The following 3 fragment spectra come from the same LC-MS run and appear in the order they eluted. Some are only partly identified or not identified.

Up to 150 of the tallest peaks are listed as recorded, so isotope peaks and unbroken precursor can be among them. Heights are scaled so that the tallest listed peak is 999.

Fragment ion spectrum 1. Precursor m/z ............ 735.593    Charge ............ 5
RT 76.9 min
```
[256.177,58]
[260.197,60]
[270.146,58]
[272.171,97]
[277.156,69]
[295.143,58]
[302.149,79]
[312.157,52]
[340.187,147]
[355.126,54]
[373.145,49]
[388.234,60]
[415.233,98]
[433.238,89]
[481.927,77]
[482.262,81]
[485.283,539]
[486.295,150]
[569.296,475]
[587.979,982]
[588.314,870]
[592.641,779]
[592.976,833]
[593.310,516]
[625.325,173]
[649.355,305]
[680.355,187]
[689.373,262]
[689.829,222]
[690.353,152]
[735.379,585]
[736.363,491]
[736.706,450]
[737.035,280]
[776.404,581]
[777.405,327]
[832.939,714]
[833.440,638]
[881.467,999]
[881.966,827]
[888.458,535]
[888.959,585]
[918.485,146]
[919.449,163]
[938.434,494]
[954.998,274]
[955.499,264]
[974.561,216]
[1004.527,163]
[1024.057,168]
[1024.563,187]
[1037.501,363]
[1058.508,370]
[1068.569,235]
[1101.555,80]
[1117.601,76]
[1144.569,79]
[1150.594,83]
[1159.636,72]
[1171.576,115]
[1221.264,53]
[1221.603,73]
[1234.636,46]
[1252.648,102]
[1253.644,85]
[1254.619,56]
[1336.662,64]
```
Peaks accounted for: 832.939 -> y17^2+, 881.467 -> y18^2+ +P, 587.979 -> y18^3+, 954.998 -> y19^2+ +F, 1004.527 -> y20^2+ +V, 256.177 -> b2 +VR, 1068.569 -> b10, 1252.648 -> b12 +PS, 1234.636 -> b12-18, 302.149 -> int PGF, 415.233 -> int PGFL, 588.314 -> y18^3+ isotope, 833.440 -> y17^2+ isotope, 881.966 -> y18^2+ isotope, 955.499 -> y19^2+ isotope, 1253.644 -> b12 isotope
Top candidate: VRPVLEGESTPSPGFLVFPPGPAGPSDRPTGLSLSR
Match confidence: 0.60
Lower-ranked matches: none in contention
Precursor neutral mass: 3672.929 Da

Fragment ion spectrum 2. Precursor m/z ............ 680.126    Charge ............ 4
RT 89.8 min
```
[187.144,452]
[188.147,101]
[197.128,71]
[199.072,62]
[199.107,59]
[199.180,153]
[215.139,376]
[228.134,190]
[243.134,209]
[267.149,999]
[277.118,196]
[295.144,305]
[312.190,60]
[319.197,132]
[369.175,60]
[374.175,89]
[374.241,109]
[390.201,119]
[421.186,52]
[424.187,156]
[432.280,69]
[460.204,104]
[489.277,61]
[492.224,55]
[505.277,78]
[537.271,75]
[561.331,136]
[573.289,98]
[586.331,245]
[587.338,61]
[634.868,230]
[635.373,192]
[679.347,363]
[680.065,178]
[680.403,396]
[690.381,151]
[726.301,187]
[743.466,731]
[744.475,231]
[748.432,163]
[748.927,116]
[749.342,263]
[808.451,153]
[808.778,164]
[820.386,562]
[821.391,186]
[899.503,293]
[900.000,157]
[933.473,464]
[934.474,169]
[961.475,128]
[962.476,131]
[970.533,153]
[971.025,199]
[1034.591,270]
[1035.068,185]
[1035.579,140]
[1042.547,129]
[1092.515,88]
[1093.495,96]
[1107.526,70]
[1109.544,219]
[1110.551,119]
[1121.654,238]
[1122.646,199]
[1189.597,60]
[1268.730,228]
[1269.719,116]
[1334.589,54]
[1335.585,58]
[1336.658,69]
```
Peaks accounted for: 319.197 -> y3 +TAK, 432.280 -> y4 +L, 743.466 -> y7 +PTL, 1121.654 -> y10 +SYK, 561.331 -> y10^2+, 1268.730 -> y11 +F, 634.868 -> y11^2+, 748.432 -> y13^2+ +NI, 970.533 -> y17^2+, 808.451 -> y21^3+, 295.144 -> b2 +FF, 424.187 -> b3 +E, 537.271 -> b4 +L, 1109.544 -> b9, 1092.515 -> b9-17, 267.149 -> a2, 187.144 -> int TL-28, 197.128 -> int TL-18, 199.107 -> int PT, 215.139 -> int TL, 228.134 -> int IN, 243.134 -> int EL, 277.118 -> int FE, 312.190 -> int PTL, 390.201 -> int FEL, 460.204 -> int KDTD, 188.147 -> int TL-28 isotope, 635.373 -> y11^2+ isotope, 744.475 -> y7 isotope, 748.927 -> y13^2+ isotope, 1110.551 -> b9 isotope
Top candidate: FFELIKDTDINIFSYKPTLLTAK
Match confidence: 0.99
Lower-ranked matches: none in contention
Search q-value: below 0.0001
From protein: Cap-specific mRNA (nucleoside-2'-O-)-methyltransferase 1 (Cmtr1, Q9DBC3)
Precursor neutral mass: 2716.475 Da
Further peaks fit a co-eluting peptide: FSWAQGTDTILADEMGLGK (3+), giving 374.241 -> y4, 421.186 -> b3, 492.224 -> b4, 505.277 -> y5, 820.386 -> y8, 933.473 -> y9

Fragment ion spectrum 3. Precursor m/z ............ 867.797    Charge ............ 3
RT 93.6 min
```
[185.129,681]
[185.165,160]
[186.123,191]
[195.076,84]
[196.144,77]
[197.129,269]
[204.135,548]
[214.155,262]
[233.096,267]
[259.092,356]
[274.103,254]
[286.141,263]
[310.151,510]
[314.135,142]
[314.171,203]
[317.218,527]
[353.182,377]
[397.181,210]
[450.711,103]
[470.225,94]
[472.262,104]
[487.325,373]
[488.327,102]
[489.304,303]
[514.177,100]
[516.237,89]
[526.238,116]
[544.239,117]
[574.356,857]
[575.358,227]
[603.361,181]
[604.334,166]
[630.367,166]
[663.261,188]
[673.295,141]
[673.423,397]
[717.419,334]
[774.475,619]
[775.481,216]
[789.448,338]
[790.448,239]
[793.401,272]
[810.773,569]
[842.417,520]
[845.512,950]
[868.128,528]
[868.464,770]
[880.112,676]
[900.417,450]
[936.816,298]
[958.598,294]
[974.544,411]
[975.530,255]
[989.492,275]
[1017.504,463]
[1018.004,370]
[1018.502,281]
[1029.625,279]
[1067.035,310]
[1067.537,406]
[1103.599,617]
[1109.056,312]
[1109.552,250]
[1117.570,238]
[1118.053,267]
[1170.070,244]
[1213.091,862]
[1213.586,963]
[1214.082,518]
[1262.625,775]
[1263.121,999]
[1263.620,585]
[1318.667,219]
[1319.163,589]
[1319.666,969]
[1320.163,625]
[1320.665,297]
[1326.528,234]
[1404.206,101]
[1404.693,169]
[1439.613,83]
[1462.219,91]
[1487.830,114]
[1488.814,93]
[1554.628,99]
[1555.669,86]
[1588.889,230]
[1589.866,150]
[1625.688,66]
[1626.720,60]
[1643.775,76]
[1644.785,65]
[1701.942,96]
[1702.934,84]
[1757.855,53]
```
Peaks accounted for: 489.304 -> y5, 604.334 -> y6 +D, 717.419 -> y7 +L, 845.512 -> y8 +K, 958.598 -> y9 +I, 1029.625 -> y10 +A, 630.367 -> y12^2+ +TE, 1487.830 -> y14 +DI, 1588.889 -> y15 +T, 1701.942 -> y16 +L, 310.151 -> b3 +TAH, 397.181 -> b4 +S, 673.295 -> b6 +FE, 900.417 -> b8 +QV, 450.711 -> b8^2+, 1643.775 -> b15, 526.238 -> b5-18, 1170.070 -> b22-17^2+, 314.171 -> int EAI, 1644.785 -> b15 isotope, 1702.934 -> y16 isotope
Top candidate: TAHSFEQVLTDITEAIKLDSGVVK
Match confidence: 0.99
Lower-ranked matches: none in contention
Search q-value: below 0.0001
From protein: Serine/threonine-protein kinase DCLK2 (Dclk2, Q6PGN3)
Precursor neutral mass: 2600.369 Da

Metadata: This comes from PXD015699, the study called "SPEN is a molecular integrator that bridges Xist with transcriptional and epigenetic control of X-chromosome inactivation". Organism: Mus musculus. Experimental condition: material: nuclear extract; extract: GFP-trap immunoprecipitate. Digestion enzyme: trypsin. The spectra come from Q Exactive HF-X, and fragmentation was by HCD.